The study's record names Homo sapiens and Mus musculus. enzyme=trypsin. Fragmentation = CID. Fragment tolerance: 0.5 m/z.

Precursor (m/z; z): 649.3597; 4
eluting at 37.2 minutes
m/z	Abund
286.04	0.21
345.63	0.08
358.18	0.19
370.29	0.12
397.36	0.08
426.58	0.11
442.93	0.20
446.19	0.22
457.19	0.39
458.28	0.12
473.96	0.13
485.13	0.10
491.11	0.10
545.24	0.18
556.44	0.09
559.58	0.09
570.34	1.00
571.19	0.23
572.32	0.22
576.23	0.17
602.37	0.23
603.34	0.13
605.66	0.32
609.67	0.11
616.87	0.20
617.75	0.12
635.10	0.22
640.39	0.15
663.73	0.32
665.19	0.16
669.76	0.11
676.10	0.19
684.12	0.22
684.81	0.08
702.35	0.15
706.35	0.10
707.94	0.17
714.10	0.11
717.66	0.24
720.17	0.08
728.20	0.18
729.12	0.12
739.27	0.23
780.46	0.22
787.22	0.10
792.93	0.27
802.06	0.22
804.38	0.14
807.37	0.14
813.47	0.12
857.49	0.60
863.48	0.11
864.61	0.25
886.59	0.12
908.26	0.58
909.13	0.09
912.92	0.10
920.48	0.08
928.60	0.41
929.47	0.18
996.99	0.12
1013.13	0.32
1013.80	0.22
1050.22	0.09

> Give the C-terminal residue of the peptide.
R = arginine.

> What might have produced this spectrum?
(+229.16)-QVIPLTEEEK(+229.16)TEHGVAAER
Match probability: 99%

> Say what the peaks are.
358.18 -> b1, 370.29 -> y7++, 446.19 -> y4, 457.19 -> b2, 458.28 -> b2 iso1, 485.13 -> y9++, 545.24 -> y5, 570.34 -> b3, 571.19 -> b3 iso1, 602.37 -> y6, 605.66 -> y14+++, 635.10 -> b9++, 663.73 -> y10++, 739.27 -> y7, 780.46 -> b5, 792.93 -> y12++, 813.47 -> b10++, 857.49 -> y13++, 863.48 -> b6-H2O, 908.26 -> y14++, 928.60 -> b12++, 996.99 -> b13++, 1013.13 -> y16++

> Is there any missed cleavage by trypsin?
Count: 1. Location: after K10.

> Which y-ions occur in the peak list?
y4, y5, y6, y7, y9, y10, y12, y13, y14 and y16.

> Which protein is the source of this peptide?
Acyl-coenzyme A thioesterase 11 (Acot11, Q8VHQ9, Mus musculus), residues 164 to 182.